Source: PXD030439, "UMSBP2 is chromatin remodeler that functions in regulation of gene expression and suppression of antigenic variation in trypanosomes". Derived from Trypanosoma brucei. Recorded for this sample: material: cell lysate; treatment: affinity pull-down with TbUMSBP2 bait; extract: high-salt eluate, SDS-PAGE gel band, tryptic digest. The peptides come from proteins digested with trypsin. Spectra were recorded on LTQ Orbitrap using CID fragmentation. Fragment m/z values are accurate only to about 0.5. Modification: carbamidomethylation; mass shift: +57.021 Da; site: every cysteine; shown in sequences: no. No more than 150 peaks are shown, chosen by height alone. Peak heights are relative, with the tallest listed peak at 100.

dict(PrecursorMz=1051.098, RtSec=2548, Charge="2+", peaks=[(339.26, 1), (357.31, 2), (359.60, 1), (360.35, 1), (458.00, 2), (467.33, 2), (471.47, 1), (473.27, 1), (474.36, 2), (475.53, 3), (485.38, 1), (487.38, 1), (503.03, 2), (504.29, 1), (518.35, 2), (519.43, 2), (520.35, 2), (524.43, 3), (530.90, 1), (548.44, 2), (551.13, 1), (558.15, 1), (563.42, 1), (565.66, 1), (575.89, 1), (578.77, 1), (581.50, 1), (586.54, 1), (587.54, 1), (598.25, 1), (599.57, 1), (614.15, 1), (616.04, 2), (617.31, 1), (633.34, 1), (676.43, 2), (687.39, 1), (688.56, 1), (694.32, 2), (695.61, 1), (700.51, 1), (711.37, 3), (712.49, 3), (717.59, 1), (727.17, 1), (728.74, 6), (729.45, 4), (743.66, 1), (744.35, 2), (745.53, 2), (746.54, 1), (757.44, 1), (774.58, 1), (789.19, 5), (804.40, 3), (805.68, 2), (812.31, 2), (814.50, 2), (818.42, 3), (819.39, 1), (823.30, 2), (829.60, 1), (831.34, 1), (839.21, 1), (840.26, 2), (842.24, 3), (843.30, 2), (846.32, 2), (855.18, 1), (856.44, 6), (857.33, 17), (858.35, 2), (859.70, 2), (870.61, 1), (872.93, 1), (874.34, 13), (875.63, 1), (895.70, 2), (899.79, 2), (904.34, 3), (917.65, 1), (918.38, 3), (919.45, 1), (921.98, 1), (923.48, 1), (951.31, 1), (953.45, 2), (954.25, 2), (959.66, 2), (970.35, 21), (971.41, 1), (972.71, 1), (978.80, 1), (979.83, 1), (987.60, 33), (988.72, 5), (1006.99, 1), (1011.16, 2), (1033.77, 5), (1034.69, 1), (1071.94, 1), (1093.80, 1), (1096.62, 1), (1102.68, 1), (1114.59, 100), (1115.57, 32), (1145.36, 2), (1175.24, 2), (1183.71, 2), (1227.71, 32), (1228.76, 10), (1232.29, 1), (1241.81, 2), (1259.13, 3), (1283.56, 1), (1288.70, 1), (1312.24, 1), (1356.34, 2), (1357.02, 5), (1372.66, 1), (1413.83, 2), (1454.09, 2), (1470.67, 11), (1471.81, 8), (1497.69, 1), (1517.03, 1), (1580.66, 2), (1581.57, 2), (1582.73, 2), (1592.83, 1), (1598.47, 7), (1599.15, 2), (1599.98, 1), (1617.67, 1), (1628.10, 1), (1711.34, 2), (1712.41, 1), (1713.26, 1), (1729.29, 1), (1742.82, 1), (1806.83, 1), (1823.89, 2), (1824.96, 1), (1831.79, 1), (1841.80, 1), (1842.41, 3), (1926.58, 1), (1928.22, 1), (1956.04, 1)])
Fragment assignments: y7 789.19, y8 +E 918.38, y10 +PV 1114.59, y11 +I 1227.71, y13 +NE 1470.67, b6 745.53, b7 +E 874.34, b8 +I 987.60, b10 +PV 1183.71, b7-NH3 857.33, b8-NH3 970.35, b6 M+1 746.54, b7-NH3 M+1 858.35, y8 M+1 919.45, b8-NH3 M+1 971.41, b8 M+1 988.72, y10 M+1 1115.57, y11 M+1 1228.76, y13 M+1 1471.81
Candidate sequences:
1) YIILQNEIPVETTLDVLK [0.99]
Chemical formula: C97H161N21O30; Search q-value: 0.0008; Protein: Ribokinase (Tb11.03.0090, Q387E8); Residues: 154-171; Protein's organism: Trypanosoma brucei; Neutral mass: 2100.181 Da; Order not fixed by the main ion series: Y1-Q5, P9-V10, T12-K18